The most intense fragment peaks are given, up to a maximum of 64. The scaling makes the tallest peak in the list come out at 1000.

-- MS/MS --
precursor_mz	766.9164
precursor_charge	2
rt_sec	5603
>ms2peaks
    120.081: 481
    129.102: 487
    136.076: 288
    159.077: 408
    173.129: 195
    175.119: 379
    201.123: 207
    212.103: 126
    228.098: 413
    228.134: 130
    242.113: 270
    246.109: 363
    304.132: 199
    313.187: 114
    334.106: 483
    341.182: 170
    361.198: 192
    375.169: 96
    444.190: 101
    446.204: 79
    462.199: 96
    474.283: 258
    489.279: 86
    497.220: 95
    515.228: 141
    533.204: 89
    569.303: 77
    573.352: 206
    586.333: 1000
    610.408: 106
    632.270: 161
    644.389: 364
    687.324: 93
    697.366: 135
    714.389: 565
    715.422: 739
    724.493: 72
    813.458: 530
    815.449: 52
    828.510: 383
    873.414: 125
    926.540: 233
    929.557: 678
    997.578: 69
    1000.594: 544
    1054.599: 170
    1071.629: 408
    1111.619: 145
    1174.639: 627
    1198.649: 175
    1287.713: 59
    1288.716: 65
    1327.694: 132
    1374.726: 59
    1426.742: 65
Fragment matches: y1 at 175.119, y2 at 361.198, y3 at 474.283, y4 at 573.352, y5 at 644.389, y6 at 715.422, y7 at 828.510, y8 at 929.557, y9 at 1000.594, y10 at 1071.629, y11 at 1174.639, y12 at 1287.713, b2 at 159.077, b3 at 246.109, b5 at 462.199, y10-NH3 at 1054.599, y14-H2O^2 at 714.389, b3-H2O at 228.098, b4-H2O at 341.182, b5-H2O at 444.190, b6-H2O at 515.228, SL-CO internal at 173.129, SL internal at 201.123, SLC internal at 304.132, ASLC internal at 375.169, y12 13C at 1288.716
Possible peptides:
1. SASLCAATLAAVLWR, 0.99
Mods: none | Formula: C68H113N19O19S | Theoretical neutral mass: 1531.8181 Da | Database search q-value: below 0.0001 | Taxon: Mus musculus | Precursor neutral mass: 1531.818 Da

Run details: The material is from Mus musculus. Conditions of this sample: material: nuclear extract; extract: GFP-trap immunoprecipitate. The protease here was trypsin. Fragmentation by HCD; spectra measured on Q Exactive HF-X.